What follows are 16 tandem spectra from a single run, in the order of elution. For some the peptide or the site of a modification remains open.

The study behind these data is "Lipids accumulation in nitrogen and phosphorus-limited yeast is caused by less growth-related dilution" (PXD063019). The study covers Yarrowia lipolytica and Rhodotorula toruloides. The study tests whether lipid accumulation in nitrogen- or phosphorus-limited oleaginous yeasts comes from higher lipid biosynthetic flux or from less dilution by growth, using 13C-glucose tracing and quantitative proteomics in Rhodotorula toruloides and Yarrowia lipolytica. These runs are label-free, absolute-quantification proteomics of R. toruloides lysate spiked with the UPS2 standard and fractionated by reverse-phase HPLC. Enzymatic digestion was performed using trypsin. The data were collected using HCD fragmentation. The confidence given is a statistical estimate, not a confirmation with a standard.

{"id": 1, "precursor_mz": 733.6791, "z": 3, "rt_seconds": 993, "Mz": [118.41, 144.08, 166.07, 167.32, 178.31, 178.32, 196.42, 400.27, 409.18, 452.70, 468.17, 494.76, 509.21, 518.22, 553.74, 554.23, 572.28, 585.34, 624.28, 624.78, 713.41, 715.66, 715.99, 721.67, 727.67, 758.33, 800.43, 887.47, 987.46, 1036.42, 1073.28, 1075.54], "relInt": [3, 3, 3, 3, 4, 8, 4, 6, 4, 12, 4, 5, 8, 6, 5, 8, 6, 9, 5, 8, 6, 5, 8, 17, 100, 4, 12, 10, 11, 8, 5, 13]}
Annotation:
y3 +PRK	400.27
y5 +GQ	585.34
y6 +Q	713.41
y7 +S	800.43
y8 +S	887.47
y9 2+ +T	494.76
y10 +S	1075.54
y20 2+	987.46
b5-NH3	468.17
b9-H2O 2+	409.18
b10-H2O 2+	452.70
b11-NH3	1036.42
b11-H2O 2+	518.22
b12-H2O 2+	553.74
b12-NH3 2+	554.23
p-H2O 3+	727.67
Interpretation: QPSGDAAHASMASTSSQGQPRK
Probability: 0.90
Close rivals: n/a

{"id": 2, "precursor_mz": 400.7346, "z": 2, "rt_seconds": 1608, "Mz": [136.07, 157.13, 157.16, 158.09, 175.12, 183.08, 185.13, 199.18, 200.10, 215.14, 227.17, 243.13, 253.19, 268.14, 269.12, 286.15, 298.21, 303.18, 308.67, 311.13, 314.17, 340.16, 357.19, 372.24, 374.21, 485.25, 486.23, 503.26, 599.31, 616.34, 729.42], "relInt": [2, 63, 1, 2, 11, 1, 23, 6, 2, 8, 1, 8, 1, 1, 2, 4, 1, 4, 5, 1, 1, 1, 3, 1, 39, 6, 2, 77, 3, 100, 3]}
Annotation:
y1 +R	175.12
y2 +Q	303.18
y3 +A	374.21
y4 +E	503.26
y5 +I	616.34
y5 2+	308.67
y6 +L	729.42
b2 +AL	185.13
b3 +I	298.21
y1-NH3	158.09
y2-NH3	286.15
y3-NH3	357.19
y4-H2O	485.25
y4-NH3	486.23
y5-NH3	599.31
a2	157.13
internal LI-CO	199.18
internal AQ	200.10
internal IE-CO	215.14
internal LI	227.17
internal IE	243.13
internal IEA	314.17
Interpretation: ALIEAQR
Probability: 0.99
Close rivals: n/a

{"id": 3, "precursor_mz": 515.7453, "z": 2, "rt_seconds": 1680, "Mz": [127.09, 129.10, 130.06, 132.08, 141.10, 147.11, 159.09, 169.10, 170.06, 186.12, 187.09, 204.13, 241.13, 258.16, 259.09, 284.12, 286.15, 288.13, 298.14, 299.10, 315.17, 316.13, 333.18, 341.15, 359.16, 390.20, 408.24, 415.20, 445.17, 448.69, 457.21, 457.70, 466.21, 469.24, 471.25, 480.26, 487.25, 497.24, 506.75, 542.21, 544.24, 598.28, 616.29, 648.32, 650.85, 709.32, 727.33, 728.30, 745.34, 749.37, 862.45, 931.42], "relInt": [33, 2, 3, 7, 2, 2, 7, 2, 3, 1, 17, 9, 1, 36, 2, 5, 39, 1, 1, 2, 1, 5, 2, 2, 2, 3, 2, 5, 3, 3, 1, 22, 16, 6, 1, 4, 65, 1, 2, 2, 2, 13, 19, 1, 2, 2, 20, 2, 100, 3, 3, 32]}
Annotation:
y1 +K	147.11
y2 +G	204.13
y3 +E	333.18
y4 +G	390.20
y5 +P	487.25
y6 +E	616.29
y7 +E	745.34
y8 +W	931.42
y8 2+	466.21
b2 +VW	286.15
b3 +E	415.20
b4 +E	544.24
y1-H2O	129.10
y2-H2O	186.12
y3-H2O	315.17
y5-H2O	469.24
y6-H2O	598.28
y7-H2O	727.33
y8-H2O 2+	457.21
y8-NH3 2+	457.70
a2	258.16
internal EE	259.09
internal EPG	284.12
internal WE-CO	288.13
internal WE	316.13
internal PGEG	341.15
internal WEE	445.17
imm. W	159.09
Interpretation: VWEEPGEGK
Probability: 0.99
Close rivals: n/a

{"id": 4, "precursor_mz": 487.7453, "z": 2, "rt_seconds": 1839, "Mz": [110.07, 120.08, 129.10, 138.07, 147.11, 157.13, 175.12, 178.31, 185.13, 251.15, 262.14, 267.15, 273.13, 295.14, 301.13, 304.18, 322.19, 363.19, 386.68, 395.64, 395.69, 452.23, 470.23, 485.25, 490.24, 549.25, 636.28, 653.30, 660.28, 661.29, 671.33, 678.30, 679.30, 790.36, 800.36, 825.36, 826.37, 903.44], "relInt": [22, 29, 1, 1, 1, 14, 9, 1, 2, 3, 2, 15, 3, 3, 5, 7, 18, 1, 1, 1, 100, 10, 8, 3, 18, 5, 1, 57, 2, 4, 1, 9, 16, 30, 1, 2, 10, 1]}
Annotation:
y1 +R	175.12
y3 +WE	490.24
y4 +Y	653.30
y5 +H	790.36
y5 2+	395.69
y6 +L	903.44
y6 2+	452.23
b2 +AL	185.13
b3 +H	322.19
b4 +Y	485.25
b5 +W	671.33
y4-NH3	636.28
y5-H2O 2+	386.68
b3-H2O	304.18
a2	157.13
internal LH	251.15
internal HY-CO	273.13
internal HY	301.13
imm. H	110.07
Interpretation: ALHYWER
Probability: 0.99
Close rivals: n/a
Apparently also in the isolation window: FFEGETDK (2+), giving y1 147.11, y2 262.14, b2 295.14, y3 363.19, y5 549.25, y6 678.30, y7 825.36

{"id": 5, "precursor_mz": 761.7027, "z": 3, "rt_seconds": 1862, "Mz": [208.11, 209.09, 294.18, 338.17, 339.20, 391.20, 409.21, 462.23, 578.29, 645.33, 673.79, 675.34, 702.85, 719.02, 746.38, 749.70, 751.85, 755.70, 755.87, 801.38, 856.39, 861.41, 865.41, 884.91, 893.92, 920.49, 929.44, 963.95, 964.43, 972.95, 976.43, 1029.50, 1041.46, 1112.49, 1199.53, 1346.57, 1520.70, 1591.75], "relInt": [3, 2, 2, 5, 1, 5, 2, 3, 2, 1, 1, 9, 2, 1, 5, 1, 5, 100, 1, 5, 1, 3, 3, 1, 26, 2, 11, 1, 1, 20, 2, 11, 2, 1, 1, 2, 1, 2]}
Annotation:
y6	578.29
y7 +P	675.34
y7 2+	338.17
y8 +A	746.38
y9 +D	861.41
y10 +D	976.43
y14	1346.57
y14 2+	673.79
y15 2+ +R	751.85
y16 2+ +V	801.38
y17 2+ +Q	865.41
y18 2+ +G	893.92
y19 2+ +A	929.44
y20 2+ +S	972.95
y21 2+ +I	1029.50
y22 3+ +P	719.02
b3 +QPI	339.20
y18-H2O 2+	884.91
y20-H2O 2+	963.95
b2-H2O	208.11
b2-NH3	209.09
b4-NH3	409.21
b9-NH3	920.49
b13-H2O 2+	645.33
b14-H2O 2+	702.85
b15-NH3	1520.70
b16-NH3	1591.75
p-H2O 3+	755.70
Interpretation: QPISAGQVRPASDDDAPSGTGTR
Probability: 0.99
Close rivals: n/a

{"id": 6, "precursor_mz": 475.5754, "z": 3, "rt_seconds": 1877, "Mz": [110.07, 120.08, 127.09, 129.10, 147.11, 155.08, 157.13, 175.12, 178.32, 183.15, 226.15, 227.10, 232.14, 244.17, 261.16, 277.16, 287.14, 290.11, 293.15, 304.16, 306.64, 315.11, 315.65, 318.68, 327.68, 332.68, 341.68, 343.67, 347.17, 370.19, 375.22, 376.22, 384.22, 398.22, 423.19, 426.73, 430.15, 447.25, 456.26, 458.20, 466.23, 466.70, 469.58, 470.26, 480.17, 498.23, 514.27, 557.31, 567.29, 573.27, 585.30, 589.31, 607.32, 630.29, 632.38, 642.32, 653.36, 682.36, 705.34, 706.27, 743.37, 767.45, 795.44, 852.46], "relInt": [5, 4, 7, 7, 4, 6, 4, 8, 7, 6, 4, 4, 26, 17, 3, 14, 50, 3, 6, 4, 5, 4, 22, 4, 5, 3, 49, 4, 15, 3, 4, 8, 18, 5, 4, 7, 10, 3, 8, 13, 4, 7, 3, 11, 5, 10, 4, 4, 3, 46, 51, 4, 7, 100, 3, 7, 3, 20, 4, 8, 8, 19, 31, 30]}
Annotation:
y1 +R	175.12
y2 +G	232.14
y3 +D	347.17
y5 +PE	573.27
y5 2+	287.14
y6 +G	630.29
y6 2+	315.65
y7 +L	743.37
b4	456.26
b5 +E	585.30
b5 2+	293.15
b6 +P	682.36
b6 2+	341.68
b7 +L	795.44
b7 2+	398.22
b8 +G	852.46
b8 2+	426.73
y4-H2O	458.20
y6-H2O 2+	306.64
b5-H2O	567.29
b6-H2O 2+	332.68
a2	157.13
a5	557.31
a7	767.45
p-H2O 3+	469.58
internal GP-CO	127.09
internal GP	155.08
internal EP	227.10
internal RDEP	498.23
Interpretation: ALRDEPLGPEDGR
Probability: 0.99
Close rivals: n/a

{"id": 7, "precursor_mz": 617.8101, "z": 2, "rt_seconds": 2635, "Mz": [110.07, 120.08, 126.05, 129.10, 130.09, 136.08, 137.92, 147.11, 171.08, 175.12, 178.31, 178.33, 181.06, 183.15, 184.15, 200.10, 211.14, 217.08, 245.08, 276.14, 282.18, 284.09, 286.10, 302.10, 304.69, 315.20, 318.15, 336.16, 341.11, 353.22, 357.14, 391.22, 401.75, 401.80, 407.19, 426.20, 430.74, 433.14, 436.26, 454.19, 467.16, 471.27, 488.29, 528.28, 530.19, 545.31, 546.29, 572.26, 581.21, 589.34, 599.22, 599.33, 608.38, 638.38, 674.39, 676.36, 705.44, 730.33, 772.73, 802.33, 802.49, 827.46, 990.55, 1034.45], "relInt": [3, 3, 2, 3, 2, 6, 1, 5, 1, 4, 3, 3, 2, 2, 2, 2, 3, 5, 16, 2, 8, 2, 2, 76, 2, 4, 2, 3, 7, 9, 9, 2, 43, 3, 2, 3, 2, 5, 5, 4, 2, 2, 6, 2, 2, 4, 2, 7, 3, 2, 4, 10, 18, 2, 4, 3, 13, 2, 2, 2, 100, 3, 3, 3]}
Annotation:
y1 +K	147.11
y3 +PA	315.20
y6 +PPV	608.38
y6 2+	304.69
y7 +P	705.44
y7 2+	353.22
y8 +P	802.49
y8 2+	401.75
y10 +GM	990.55
b2 +DE	245.08
b3 +G	302.10
b4 +M	433.14
b5 +P	530.19
y1-H2O	129.10
y1-NH3	130.09
b3-H2O	284.09
a2	217.08
internal PPPPV	488.29
Interpretation: DEGMPPPPVPAK
Probability: 0.99
Close rivals: n/a

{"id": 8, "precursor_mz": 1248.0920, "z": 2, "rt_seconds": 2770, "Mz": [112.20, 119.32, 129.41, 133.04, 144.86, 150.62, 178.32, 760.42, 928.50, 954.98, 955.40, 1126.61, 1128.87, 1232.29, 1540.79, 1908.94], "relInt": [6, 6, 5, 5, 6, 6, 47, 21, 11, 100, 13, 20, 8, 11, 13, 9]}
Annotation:
y8	760.42
y10 +PA	928.50
y12 +PT	1126.61
y16	1540.79
y20	1908.94
y20 2+	954.98
b9	955.40
Interpretation: LDNEDPPSSPSETPTPAPGLASTSK
Probability: 0.60
Close rivals: n/a

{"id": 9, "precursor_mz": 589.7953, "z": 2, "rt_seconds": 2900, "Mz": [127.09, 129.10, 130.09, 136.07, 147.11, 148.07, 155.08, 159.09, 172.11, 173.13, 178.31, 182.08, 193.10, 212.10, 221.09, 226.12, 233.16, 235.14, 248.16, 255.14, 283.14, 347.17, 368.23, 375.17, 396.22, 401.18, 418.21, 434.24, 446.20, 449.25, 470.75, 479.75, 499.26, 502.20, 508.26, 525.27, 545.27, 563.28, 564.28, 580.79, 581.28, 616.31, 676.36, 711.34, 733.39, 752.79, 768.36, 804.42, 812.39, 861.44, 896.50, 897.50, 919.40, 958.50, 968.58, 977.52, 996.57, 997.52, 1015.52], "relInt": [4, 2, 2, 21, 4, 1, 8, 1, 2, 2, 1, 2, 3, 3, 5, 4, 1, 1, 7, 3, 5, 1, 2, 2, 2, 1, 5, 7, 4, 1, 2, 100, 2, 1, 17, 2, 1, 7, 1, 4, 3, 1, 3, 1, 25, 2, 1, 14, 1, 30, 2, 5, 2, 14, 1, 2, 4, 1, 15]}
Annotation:
y1 +K	147.11
y2 +T	248.16
y3 +W	434.24
y4 +E	563.28
y5 +I	676.36
y6 +G	733.39
y7 +A	804.42
y8 +G	861.44
y9 +P	958.50
y9 2+	479.75
y10 +G	1015.52
y10 2+	508.26
b2 +YG	221.09
b4 +PG	375.17
b5 +A	446.20
b7 +GI	616.31
y1-H2O	129.10
y1-NH3	130.09
y4-H2O	545.27
y9-H2O 2+	470.75
y10-H2O 2+	499.26
a2	193.10
a4	347.17
a5	418.21
p-H2O 2+	580.79
p-NH3 2+	581.28
internal GP-CO	127.09
internal GP	155.08
internal GPG	212.10
internal PGA	226.12
internal GPGA	283.14
internal PGAGI	396.22
internal PGAGIE	525.27
imm. Y	136.07
imm. W	159.09
Interpretation: YGPGAGIEWTK
Probability: 0.99
Close rivals: n/a

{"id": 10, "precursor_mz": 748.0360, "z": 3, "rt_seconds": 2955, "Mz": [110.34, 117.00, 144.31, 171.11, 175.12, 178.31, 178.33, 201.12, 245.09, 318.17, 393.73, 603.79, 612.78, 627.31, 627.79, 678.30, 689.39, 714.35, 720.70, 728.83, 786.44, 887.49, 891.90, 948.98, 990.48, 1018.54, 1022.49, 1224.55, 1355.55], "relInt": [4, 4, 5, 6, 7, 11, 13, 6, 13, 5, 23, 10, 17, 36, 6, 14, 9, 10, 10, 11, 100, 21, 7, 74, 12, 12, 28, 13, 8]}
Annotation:
y1 +R	175.12
y6	689.39
y7 +P	786.44
y7 2+	393.73
y8 +T	887.49
y9 +M	1018.54
y18 2+	948.98
y19 2+ +M[Oxidation]	1022.49
y20 3+ +P	714.35
b12 2+	612.78
b13 2+ +M	678.30
b14 2+ +T	728.83
a2	171.11
internal PM[Oxidation]	245.09
Interpretation: TPM[Oxidation]PSRPESPGAMTPSINSLR
Probability: 0.90
Close rivals: n/a

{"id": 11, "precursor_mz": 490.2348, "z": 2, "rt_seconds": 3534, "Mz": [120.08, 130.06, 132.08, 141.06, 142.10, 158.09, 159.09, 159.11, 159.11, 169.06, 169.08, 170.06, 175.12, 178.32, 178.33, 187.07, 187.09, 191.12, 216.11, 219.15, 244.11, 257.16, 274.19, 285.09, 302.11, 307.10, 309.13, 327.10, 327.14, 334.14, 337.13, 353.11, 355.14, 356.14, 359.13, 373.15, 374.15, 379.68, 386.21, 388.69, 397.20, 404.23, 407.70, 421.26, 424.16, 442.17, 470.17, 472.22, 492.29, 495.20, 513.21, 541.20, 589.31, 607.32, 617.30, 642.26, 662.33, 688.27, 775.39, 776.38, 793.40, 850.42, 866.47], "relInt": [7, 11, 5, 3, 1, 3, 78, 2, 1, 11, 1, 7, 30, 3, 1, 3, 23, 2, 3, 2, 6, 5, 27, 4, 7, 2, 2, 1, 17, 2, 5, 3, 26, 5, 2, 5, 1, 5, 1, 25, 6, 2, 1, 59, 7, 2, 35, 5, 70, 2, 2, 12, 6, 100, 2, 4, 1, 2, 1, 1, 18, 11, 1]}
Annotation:
y1 +R	175.12
y2 +V	274.19
y3 +F	421.26
y4 +A	492.29
y5 +D	607.32
y6 +W	793.40
y6 2+	397.20
y7 +G	850.42
b2 +EG	187.07
b3 +W	373.15
y1-NH3	158.09
y2-NH3	257.16
y3-NH3	404.23
y5-H2O	589.31
y6-H2O	775.39
y6-NH3	776.38
y6-NH3 2+	388.69
b2-H2O	169.06
b3-H2O	355.14
b4-H2O	470.17
b5-H2O	541.20
b6-H2O	688.27
internal GW-CO	216.11
internal GW	244.11
internal WD	302.11
internal DAF	334.14
internal GWD	359.13
imm. F	120.08
imm. W	159.09
Interpretation: EGWDAFVR
Probability: 0.99
Close rivals: n/a

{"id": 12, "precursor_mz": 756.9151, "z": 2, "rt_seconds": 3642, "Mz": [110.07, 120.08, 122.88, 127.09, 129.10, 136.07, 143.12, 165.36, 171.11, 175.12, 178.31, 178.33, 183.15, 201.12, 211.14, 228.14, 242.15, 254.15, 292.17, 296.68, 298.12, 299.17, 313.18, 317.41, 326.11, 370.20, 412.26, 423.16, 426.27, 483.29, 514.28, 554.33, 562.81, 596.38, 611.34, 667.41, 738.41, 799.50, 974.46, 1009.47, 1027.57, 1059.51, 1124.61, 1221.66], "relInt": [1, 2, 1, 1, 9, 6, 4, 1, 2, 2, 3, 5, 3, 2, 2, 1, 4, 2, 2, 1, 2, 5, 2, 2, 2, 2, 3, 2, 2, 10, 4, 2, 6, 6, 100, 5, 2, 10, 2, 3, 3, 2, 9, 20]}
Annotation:
y1 +R	175.12
y7	799.50
y8 2+ +C[Nethylmaleimide]	514.28
y9 +P	1124.61
y9 2+	562.81
y10 +P	1221.66
y10 2+	611.34
b2 +YK	292.17
internal PI-CO	183.15
internal PI	211.14
imm. Y	136.07
Interpretation: YKPPC[Nethylmaleimide]PIITVTR
Probability: 0.90
Close rivals: n/a

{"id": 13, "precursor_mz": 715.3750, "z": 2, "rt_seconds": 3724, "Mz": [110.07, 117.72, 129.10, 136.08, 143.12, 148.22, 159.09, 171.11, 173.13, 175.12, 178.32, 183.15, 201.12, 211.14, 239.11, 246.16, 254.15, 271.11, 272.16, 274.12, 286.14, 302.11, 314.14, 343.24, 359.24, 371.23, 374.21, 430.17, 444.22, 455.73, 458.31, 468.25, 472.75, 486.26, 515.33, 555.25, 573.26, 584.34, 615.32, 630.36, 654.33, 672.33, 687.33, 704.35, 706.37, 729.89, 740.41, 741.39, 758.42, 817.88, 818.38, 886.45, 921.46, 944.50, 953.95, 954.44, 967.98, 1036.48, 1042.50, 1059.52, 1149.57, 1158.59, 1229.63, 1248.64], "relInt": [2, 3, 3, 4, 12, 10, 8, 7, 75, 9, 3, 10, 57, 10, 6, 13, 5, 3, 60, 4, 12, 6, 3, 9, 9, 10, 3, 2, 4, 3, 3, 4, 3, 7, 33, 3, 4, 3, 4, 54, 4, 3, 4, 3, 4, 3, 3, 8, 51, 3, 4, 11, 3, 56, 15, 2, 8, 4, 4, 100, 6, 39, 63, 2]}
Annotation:
y1 +R	175.12
y2 +A	246.16
y3 +L	359.24
y4 +V	458.31
y5 +G	515.33
y6 +D	630.36
y7 +Q	758.42
y8 +W	944.50
y8 2+	472.75
y9 +D	1059.52
y10 +V	1158.59
y11 +A	1229.63
y11 2+	615.32
b2 +TV	201.12
b3 +A	272.16
b4 +V	371.23
b5 +D	486.26
b6 +W	672.33
y7-H2O	740.41
y7-NH3	741.39
y9-NH3	1042.50
b3-H2O	254.15
b5-H2O	468.25
b6-H2O	654.33
b9-H2O	954.44
a2	173.13
a4	343.24
p-H2O 2+	706.37
internal VA-CO	143.12
internal VA	171.11
internal DW-CO	274.12
internal AVD	286.14
internal DW	302.11
internal DWQ	430.17
imm. W	159.09
Interpretation: TVAVDWQDGVLAR
Probability: 0.99
Close rivals: n/a

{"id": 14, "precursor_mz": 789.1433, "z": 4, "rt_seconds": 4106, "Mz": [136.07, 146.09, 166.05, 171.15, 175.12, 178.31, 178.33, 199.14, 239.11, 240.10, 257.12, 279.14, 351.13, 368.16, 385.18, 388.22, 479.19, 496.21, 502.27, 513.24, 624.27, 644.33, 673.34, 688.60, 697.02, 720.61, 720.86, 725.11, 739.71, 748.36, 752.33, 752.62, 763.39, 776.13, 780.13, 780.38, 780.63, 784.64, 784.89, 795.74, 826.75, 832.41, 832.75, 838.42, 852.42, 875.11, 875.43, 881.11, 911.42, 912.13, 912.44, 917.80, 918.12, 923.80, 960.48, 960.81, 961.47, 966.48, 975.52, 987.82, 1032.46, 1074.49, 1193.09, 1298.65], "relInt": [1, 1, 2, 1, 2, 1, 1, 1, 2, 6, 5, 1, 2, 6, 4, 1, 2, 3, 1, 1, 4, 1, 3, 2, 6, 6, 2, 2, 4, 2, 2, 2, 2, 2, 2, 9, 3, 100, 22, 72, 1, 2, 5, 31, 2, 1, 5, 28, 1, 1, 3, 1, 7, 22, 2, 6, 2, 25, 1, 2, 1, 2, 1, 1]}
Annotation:
y1 +R	175.12
y6 2+	388.22
y8 2+ +VE	502.27
y14 2+	852.42
y16 3+ +AR	644.33
y17 3+ +S	673.34
y18 3+ +A	697.02
y19 3+ +Q	739.71
y20 3+ +A	763.39
y21 3+ +P	795.74
y22 3+ +Q	838.42
y23 3+ +Q	881.11
y24 3+ +Q	923.80
y25 3+ +Q	966.48
b2 +QQ	257.12
b3 +Q	385.18
b4 +Q	513.24
b2-H2O	239.11
b2-NH3	240.10
b3-NH3	368.16
b4-NH3	496.21
b5-NH3	624.27
b6-NH3	752.33
p-H2O 4+	784.64
p-NH3 4+	784.89
Interpretation: QQQQQQPAQASARPMTLEEVEAEMLRR
Probability: 0.99
Close rivals: n/a

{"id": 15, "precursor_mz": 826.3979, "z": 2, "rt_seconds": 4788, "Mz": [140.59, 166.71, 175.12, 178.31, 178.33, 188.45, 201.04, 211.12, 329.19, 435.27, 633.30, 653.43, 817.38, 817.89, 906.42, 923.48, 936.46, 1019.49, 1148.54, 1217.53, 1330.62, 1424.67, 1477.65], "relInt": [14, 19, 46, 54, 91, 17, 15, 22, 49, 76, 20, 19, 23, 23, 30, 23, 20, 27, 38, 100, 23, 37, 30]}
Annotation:
y1 +R	175.12
y3 +LF	435.27
y6 +C[Nethylmaleimide]QD	906.42
y7 +L	1019.49
y8 +E	1148.54
y10 +FE	1424.67
b5	633.30
b9	1217.53
b10 +L	1330.62
b11 +F	1477.65
b2-NH3	211.12
p-H2O 2+	817.38
p-NH3 2+	817.89
Interpretation: ARFEELC[Nethylmaleimide]QDLFR
Probability: 0.99
Close rivals: n/a

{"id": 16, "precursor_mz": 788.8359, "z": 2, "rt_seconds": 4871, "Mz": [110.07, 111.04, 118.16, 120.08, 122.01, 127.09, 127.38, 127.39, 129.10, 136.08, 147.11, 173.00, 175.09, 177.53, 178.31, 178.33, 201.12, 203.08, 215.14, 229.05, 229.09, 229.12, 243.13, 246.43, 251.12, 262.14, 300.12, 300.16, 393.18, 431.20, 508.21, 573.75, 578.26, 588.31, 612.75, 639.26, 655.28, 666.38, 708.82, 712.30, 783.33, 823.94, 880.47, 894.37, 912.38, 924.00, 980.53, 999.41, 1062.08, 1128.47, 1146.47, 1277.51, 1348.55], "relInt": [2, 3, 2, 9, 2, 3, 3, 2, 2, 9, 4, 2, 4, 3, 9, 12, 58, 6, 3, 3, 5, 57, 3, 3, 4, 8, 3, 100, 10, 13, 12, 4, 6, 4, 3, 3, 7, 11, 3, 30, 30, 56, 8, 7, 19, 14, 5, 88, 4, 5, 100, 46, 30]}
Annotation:
y1 +K	147.11
y2 +D	262.14
y3 +M	393.18
y4 +D	508.21
y5 +F	655.28
y6 +G	712.30
y7 +A	783.33
y8 +E	912.38
y9 +S	999.41
y10 +F	1146.47
y10 2+	573.75
y11 +M	1277.51
y11 2+	639.26
y12 +A	1348.55
b2 +DL	229.12
b3 +A	300.16
b4 +M	431.20
b5 +F	578.26
y1-H2O	129.10
y8-H2O	894.37
y10-H2O	1128.47
a2	201.12
internal AM-CO	175.09
internal AM	203.08
imm. F	120.08
Interpretation: DLAMFSEAGFDMDK
Probability: 0.99
Close rivals: n/a